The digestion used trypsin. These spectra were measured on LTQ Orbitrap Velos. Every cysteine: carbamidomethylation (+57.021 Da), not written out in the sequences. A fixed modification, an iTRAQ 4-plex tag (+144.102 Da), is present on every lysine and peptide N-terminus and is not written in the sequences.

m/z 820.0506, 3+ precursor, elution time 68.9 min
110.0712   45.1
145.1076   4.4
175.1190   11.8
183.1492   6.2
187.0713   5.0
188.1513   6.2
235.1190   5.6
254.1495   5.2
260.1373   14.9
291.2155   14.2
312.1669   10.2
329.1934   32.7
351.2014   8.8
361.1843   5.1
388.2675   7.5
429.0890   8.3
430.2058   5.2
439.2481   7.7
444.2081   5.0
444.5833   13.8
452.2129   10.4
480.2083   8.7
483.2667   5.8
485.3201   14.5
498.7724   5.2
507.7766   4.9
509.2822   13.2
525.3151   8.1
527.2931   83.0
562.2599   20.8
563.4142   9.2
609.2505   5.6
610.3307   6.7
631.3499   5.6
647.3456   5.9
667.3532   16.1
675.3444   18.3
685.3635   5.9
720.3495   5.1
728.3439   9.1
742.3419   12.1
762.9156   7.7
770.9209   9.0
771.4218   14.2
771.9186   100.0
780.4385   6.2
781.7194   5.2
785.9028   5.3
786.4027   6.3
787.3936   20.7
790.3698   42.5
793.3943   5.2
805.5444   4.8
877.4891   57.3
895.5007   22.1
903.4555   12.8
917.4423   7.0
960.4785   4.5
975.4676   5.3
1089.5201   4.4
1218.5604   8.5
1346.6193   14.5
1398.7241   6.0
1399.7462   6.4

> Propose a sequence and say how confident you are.
DTSGGIDLGEEQHPLGT[+79.9663]PTPGR
Confidence: 98%

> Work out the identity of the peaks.
110.0712 -> imm(H), 175.1190 -> y1, 187.0713 -> internal GE, 235.1190 -> internal HP, 260.1373 -> b1, 312.1669 -> y3-NH3, 329.1934 -> y3, 361.1843 -> b2, 430.2058 -> b3-H2O, 439.2481 -> y9-H3PO4++, 507.7766 -> y10-H3PO4++, 509.2822 -> y5-H2O, 527.2931 -> y5, 562.2599 -> b5, 610.3307 -> y6-H3PO4, 647.3456 -> a6, 667.3532 -> y7-H3PO4, 675.3444 -> b6, 742.3419 -> b13++, 780.4385 -> y8-H3PO4, 785.9028 -> y15-H3PO4++, 786.4027 -> y15-H3PO4++ iso1, 787.3936 -> p-H3PO4+++, 790.3698 -> b7, 877.4891 -> y9-H3PO4, 903.4555 -> b8, 917.4423 -> b17-H3PO4++, 960.4785 -> b9, 975.4676 -> y9, 1089.5201 -> b10, 1218.5604 -> b11, 1346.6193 -> b12

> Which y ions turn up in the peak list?
y1, y3, y5 and y9.

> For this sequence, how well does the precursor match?
Compared with the calculated m/z (820.0504), the error amounts to +0.2 ppm.

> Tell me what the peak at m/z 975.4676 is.
m/z 975.4676 is labelled y9, which refers to the last 9 residues (PLGTPTPGR), charge 1+.